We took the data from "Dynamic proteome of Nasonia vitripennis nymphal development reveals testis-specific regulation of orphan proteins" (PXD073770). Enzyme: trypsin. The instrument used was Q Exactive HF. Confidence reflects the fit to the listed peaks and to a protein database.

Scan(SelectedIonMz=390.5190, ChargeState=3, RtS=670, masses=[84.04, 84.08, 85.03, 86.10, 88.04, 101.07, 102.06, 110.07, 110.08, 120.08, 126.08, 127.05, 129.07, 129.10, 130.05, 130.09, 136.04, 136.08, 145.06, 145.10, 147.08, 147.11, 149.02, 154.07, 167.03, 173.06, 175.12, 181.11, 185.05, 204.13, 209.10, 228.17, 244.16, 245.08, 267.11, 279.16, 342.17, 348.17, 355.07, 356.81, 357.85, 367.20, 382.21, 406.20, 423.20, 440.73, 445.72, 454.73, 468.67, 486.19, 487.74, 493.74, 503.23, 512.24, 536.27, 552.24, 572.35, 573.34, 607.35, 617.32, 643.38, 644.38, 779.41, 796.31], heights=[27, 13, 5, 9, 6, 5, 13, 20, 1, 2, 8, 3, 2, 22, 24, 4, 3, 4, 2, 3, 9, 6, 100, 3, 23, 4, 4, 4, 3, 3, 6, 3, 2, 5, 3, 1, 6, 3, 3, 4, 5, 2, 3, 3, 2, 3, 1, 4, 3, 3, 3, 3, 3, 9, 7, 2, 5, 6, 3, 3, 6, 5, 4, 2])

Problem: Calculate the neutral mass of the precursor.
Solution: The neutral mass is 1168.535 Da, from (m/z − 1.00728) × 3.

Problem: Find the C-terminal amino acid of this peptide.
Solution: Glutamine, Q.

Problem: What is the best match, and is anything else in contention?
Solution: VKHELGDEDQ (98%)

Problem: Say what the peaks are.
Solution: 84.04 = Imm-E-H2O, 84.08 = Imm-K-NH3, 86.10 = Imm-L/I, 88.04 = Imm-D, 101.07 = Imm-Q, 102.06 = Imm-E, 110.07 = Imm-H, 129.07 = y1-H2O, 130.05 = y1-NH3, 147.08 = y1, 228.17 = b2, 245.08 = y2-NH3, 445.72 = b8-H2O(2+), 454.73 = b8(2+), 503.23 = b9-H2O(2+), 512.24 = b9(2+), 607.35 = b5, 779.41 = b7